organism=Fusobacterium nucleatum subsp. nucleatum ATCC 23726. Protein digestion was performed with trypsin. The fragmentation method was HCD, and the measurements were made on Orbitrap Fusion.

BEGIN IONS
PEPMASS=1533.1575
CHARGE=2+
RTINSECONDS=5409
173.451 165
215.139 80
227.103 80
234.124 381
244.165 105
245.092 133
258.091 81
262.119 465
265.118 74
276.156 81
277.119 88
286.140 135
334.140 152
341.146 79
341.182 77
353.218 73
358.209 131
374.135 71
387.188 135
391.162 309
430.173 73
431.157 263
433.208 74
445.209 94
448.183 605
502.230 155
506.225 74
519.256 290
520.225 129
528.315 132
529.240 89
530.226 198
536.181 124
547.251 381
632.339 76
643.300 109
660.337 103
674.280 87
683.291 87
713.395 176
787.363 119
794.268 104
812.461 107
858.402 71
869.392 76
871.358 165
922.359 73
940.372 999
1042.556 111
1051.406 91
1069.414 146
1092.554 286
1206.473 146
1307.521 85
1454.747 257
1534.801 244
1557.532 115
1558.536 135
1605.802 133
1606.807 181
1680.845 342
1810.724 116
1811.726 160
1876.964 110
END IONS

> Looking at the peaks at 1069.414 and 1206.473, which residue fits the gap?
They sit 137.059 apart, and that matches histidine (H) (residue mass 137.059).

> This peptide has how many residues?
A total of 25 residues.

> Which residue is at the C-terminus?
K, lysine.

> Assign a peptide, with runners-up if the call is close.
1. NFEGVITTYTEPENYTHEPC(+57.02)YDEEK (prob. 99%)

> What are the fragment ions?
276.156 y2 +EK | 520.225 y4 +DE | 683.291 y5 +Y | 940.372 y7 +PC(+57.02) | 1069.414 y8 +E | 1206.473 y9 +H | 1307.521 y10 +T | 1810.724 y14 | 262.119 b2 +NF | 391.162 b3 +E | 448.183 b4 +G | 547.251 b5 +V | 660.337 b6 +I | 387.188 y3-H2O | 922.359 y7-H2O | 1051.406 y8-H2O | 245.092 b2-NH3 | 374.135 b3-NH3 | 430.173 b4-H2O | 431.157 b4-NH3 | 529.240 b5-H2O | 530.226 b5-NH3 | 234.124 a2 | 519.256 a5 | 632.339 a6 | 215.139 internal IT | 227.103 internal EP | 258.091 internal PC(+57.02) | 265.118 internal TY | 277.119 internal FE | 286.140 internal EGV | 334.140 internal FEG | 341.146 internal PEN | 433.208 internal FEGV | 536.181 internal PC(+57.02)YD | 794.268 internal PC(+57.02)YDEE | 1811.726 y14 iso1